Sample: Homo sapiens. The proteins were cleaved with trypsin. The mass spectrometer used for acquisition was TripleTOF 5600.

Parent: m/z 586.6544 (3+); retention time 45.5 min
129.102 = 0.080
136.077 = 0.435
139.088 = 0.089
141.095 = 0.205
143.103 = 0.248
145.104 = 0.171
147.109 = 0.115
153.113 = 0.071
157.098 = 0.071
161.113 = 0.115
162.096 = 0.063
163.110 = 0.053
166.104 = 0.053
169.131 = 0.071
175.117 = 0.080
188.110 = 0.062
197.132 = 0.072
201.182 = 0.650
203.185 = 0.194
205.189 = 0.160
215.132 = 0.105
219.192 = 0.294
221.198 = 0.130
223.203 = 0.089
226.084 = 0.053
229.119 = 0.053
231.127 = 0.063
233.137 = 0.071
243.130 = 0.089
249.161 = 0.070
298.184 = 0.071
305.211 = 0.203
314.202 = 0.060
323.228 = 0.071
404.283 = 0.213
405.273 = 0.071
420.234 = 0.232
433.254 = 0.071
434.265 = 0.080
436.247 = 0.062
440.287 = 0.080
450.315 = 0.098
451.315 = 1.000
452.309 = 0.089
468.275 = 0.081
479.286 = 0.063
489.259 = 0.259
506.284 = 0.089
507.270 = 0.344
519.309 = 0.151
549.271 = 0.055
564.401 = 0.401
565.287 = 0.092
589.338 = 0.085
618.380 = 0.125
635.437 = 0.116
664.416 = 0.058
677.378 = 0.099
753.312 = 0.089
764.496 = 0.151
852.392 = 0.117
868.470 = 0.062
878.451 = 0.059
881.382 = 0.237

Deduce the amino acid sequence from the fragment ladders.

Precursor (3+) at m/z 586.6544: neutral mass 1756.941 Da.

y-ion ladder, read starting at the C-terminus, from H2O plus a proton (19.018):
y1 451.315: +432.297 = K(+304.21)
y2 564.401: +113.086 = L/I
y3 635.437: +71.036 = A
y4 764.496: +129.059 = E
What is left from the last y ion to MH+: 993.45 = residues not identified by this step

b ions, from the N-terminus, starting at a proton (1.007):
b1 420.234: +419.227 = D with the terminal +304.21
b2 507.270: +87.036 = S
b4 753.312: +246.042 = maybe C(+45.99) + P; order not shown
b5 881.382: +128.070 = Q

Joining the ladders at b 881.382 and y 764.496: 113.08 = L/I

These steps get as far as (+304.21)-DS[246.042]QLEALK(+304.21), leaving the gaps open. Any L could be I.

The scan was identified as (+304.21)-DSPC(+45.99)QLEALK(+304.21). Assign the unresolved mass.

PC(+45.99) accounts for the 246.042 gap (calc. 246.050).
The whole peptide comes to 1756.931 Da, against 1756.941 measured.

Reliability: confident, 99%
Fragment assignments: 305.211 is tag ion, 420.234 is b1, 451.315 is y1, 479.286 is a2, 489.259 is b2-H2O, 507.270 is b2, 564.401 is y2, 635.437 is y3, 753.312 is b4, 764.496 is y4, 881.382 is b5